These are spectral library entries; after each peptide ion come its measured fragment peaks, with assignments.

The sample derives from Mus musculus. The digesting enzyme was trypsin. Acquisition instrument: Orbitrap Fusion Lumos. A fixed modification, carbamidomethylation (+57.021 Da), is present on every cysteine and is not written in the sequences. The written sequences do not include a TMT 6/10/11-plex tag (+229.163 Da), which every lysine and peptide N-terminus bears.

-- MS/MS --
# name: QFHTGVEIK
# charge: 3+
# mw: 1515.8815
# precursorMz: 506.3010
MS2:
1368.038 39
1010.525 85 = b7-H2O
875.538 115 = y6
821.984 37
800.427 53 = b5
782.414 409 = b5-H2O
774.493 255 = y5
774.444 42
743.402 139 = b4
725.393 216 = b4-H2O
717.470 120 = y4
642.355 511 = b3
618.402 517 = y3
614.360 1000 = a3
600.392 134 = y3-H2O
570.363 112
562.812 39
549.916 32
504.294 41
500.297 154 = precursor-H2O+++
490.267 40
489.359 491 = y2
488.310 125
477.302 154 = a2
459.312 36
450.249 44 = b6++
441.320 46
441.243 69 = b6-H2O++
436.252 135
427.247 250
400.716 232 = b5++
391.208 74
377.713 200
376.275 728 = y1
358.228 475 = b1
358.209 84
356.214 33
349.202 212
343.254 152
332.045 41
330.270 40
330.233 78 = a1
315.259 39
299.686 50
296.124 66
284.561 32
284.295 34
278.190 33
278.113 38
276.019 35
257.138 34
249.752 32
248.180 51
245.152 54
230.170 455 = tag ion
226.315 33
212.102 40
197.129 37
188.159 54
175.156 66
159.076 59 = int(TG)
157.096 33 = int(GV)
120.081 48 = imm(F)
110.071 345 = imm(H)
Conf.: confident

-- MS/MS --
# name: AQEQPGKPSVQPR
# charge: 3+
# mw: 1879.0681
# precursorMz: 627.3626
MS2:
1723.952 714
1705.932 115
1650.911 81
1608.910 83 = b11
1565.834 100
1494.789 47
1452.855 92
1381.783 93 = b9
1305.750 56 = y10-NH3
1253.717 468
1194.715 384 = y9
1169.703 68
1166.646 71
1097.662 63 = y8
1041.576 111
1038.591 162
1037.592 63
923.548 84
861.979 280
861.478 58
857.466 102
847.487 104
840.440 44 = b6
790.943 93
741.434 55
726.414 45 = y11++
686.366 347 = b4
683.383 416 = y6
661.889 59 = y10++
658.372 130 = a4
622.022 106
621.697 50
606.661 44
595.849 241
575.334 119
558.308 342 = b3
549.835 47
546.788 50
530.312 164 = a3
512.339 131 = int(PGK)
484.343 44
429.265 280 = b2
412.218 58 = int(PSVQ)
400.230 52 = y3
386.259 64
366.177 65
344.212 116
313.243 54
301.207 229 = b1
273.212 182 = a1
272.171 174 = y2
258.108 71
255.144 231 = y2-NH3
248.180 72
240.097 45
230.170 1000 = tag ion
212.139 52
188.159 96
185.091 67
175.156 172
175.118 127 = y1
173.149 60
158.092 75 = y1-NH3
157.132 45
Conf.: confident

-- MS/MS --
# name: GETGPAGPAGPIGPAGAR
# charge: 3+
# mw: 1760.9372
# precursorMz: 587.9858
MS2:
1475.850 42
1091.595 40 = y13
1024.526 102 = b10
1020.558 76 = y12
967.503 74 = b9
963.537 130 = y11
939.510 90 = a9
896.467 95 = b8
866.484 243 = y10
840.485 101
839.483 35
799.414 1000 = b7
795.446 474 = y9
781.404 85 = b7-H2O
777.434 28
771.420 85 = a7
742.393 492 = b6
738.425 656 = y8
724.383 35 = b6-H2O
714.398 364 = a6
671.355 310 = b5
641.372 215 = y7
574.303 996 = b4
556.293 195 = b4-H2O
546.308 49 = a4
528.289 662 = y6
517.281 167 = b3
511.262 142 = y6-NH3
499.271 54 = b3-H2O
489.287 60 = a3
471.267 252 = y5
465.281 31
454.240 65 = y5-NH3
427.255 77
416.234 182 = b2
408.260 33
388.239 78 = a2
376.275 40
374.214 32 = y4
362.694 28
354.177 59
303.177 54 = y3
297.155 33 = int(AGPA)
287.191 64 = b1
286.150 58 = y3-NH3
283.140 53 = int(GPAG)
278.650 39
272.171 146
268.165 52 = int(GPI)
255.145 46
230.170 168 = tag ion
226.118 252 = int(GPA)
212.103 45
211.144 46 = int(PI)
208.108 29
198.123 28
183.148 231 = int(PI-CO)
175.118 166 = y1
173.092 31
169.097 137 = int(PA)
158.092 60 = y1-NH3
155.081 298 = int(GP)
141.102 120 = int(PA-CO)
116.070 33
Conf.: confident

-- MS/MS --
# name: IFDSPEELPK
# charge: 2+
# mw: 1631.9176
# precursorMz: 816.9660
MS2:
1477.806 101
1476.807 43
1291.681 148
1287.186 42
1200.971 48
1161.605 137
1048.522 216
1047.519 97 = b7
1029.588 112
1028.582 54 = y7
1020.527 49
974.332 51
941.549 72 = y6
918.473 66 = b6
890.482 63 = a6
875.295 48
808.462 59
692.382 90 = b4
605.349 366 = b3
590.651 38
586.412 40 = y3
529.317 58
504.768 72
490.322 66 = b2
473.328 640 = y2
471.941 34
390.713 59
376.275 123 = y1
356.145 56 = int(PEE)
343.254 208 = b1
343.240 38
333.692 66
317.203 53
315.259 167 = a1
240.625 31
230.170 1000 = tag ion
230.162 57
227.102 46
216.549 30
202.479 30
188.159 84
187.361 32
177.126 31
176.160 40
175.118 34
158.775 33
156.525 30
144.418 24
142.310 27
137.959 27
110.071 52
109.114 22
Conf.: confident

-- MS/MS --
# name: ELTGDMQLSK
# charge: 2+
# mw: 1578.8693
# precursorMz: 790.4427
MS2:
1422.751 258
1405.723 66
1357.713 90
1350.708 56
1332.698 58
1223.394 46
1222.621 60
1221.670 87 = y9
1172.588 51
1162.108 49
1117.578 139 = b8
1108.586 83 = y8
1074.523 54
1007.540 129 = y7
1004.492 159 = b7
976.498 98 = a7
876.435 117 = b6
835.491 220 = y5
781.437 128 = precursor-H2O++
758.423 448
757.922 70
745.393 549 = b5
713.477 52
648.215 49
628.387 96
624.311 44
619.306 52
576.392 122 = y3
573.340 70 = b3
557.560 49
547.339 56
472.424 55
472.296 188 = b2
464.338 53
463.307 202 = y2
444.302 73 = a2
442.322 67
408.118 46
376.275 249 = y1
375.830 46
359.212 307 = b1
343.254 172
331.218 137 = a1
324.361 44
315.259 71
301.208 42
298.329 54
272.072 50
248.180 72
230.170 1000 = tag ion
230.162 69
225.618 52
221.675 46
210.857 40
188.159 130
185.904 34
183.944 39
178.289 65
175.156 80
175.118 120
159.053 36
156.076 42
136.075 52
110.071 41
Conf.: confident